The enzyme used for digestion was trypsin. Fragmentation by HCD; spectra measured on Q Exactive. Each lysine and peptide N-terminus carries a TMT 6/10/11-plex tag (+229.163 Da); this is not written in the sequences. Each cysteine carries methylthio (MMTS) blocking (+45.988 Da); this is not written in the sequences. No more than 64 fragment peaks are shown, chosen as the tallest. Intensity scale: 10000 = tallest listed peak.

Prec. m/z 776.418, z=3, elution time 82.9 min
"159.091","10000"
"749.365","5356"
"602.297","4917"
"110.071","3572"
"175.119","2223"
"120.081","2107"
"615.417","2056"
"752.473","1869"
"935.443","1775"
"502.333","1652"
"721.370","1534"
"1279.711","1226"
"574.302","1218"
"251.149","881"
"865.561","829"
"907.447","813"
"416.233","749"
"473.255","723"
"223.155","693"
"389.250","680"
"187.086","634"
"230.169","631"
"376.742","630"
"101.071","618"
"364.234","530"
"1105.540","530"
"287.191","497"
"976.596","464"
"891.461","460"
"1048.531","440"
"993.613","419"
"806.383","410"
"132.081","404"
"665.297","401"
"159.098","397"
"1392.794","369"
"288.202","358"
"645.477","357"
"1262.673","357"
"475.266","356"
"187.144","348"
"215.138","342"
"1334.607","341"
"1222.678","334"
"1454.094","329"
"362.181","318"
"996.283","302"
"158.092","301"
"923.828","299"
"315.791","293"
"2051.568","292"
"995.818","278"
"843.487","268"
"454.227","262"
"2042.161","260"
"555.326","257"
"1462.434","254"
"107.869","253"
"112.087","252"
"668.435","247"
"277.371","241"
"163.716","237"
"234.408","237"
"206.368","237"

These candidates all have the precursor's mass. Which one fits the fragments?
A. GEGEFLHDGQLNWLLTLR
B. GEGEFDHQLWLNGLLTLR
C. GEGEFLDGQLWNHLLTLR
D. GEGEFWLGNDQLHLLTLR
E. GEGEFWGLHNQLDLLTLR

D - GEGEFWLGNDQLHLLTLR.

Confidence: 0.99
What each peak is: 159.091: imm(W), 749.365: b5, 602.297: b4, 110.071: imm(H), 175.119: y1, 120.081: imm(F), 615.417: y5, 752.473: y6, 935.443: b6, 502.333: y4, 721.370: a5, 1279.711: y11, 574.302: a4, 251.149: int(LH), 865.561: y7, 907.447: a6, 416.233: b2, 473.255: b3, 223.155: int(LH-CO), 389.250: y3, 230.169: whole tag, 376.742: y6++, 101.071: imm(Q), 364.234: int(LHL), 1105.540: b8, 287.191: b1, 976.596: y8-NH3, 1048.531: b7, 993.613: y8, 1392.794: y12, 288.202: y2, 1262.673: y11-NH3, 187.144: int(LT-CO), 215.138: int(LT), 1334.607: b10, 1222.678: y10, 158.092: y1-NH3, 112.087: imm(R-NH3)